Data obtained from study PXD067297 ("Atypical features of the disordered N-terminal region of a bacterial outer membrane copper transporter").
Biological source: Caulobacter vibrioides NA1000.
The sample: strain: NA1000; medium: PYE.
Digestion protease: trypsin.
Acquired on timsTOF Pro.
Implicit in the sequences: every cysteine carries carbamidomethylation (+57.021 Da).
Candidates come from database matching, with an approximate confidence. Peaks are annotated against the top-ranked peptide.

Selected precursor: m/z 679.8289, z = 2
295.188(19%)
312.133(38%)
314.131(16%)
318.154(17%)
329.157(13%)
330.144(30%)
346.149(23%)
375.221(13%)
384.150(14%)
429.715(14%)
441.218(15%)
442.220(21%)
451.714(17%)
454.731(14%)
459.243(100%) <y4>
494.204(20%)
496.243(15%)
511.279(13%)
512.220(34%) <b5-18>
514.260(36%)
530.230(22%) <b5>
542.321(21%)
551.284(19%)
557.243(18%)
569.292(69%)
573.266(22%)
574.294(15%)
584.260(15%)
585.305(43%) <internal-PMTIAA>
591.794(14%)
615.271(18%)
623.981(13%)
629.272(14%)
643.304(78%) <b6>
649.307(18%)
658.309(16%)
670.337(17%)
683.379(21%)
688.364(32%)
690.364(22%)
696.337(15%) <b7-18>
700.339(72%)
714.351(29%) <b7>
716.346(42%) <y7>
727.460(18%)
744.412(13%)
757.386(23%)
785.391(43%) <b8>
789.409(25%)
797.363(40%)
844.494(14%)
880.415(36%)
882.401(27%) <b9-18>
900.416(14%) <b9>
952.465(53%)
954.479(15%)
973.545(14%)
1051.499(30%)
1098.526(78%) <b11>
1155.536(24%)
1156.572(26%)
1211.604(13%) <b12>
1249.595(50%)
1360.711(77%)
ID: EAPMTIAADPTLE (0.99)
Formula: C58H95N13O22S
Calculated mass: 1357.6435 Da
Explained intensity: 30%
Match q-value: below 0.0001
Neutral mass: 1357.643 Da
Termini: one end was not made by the enzyme
Order not shown by the fragments: E1-T5, P10-T11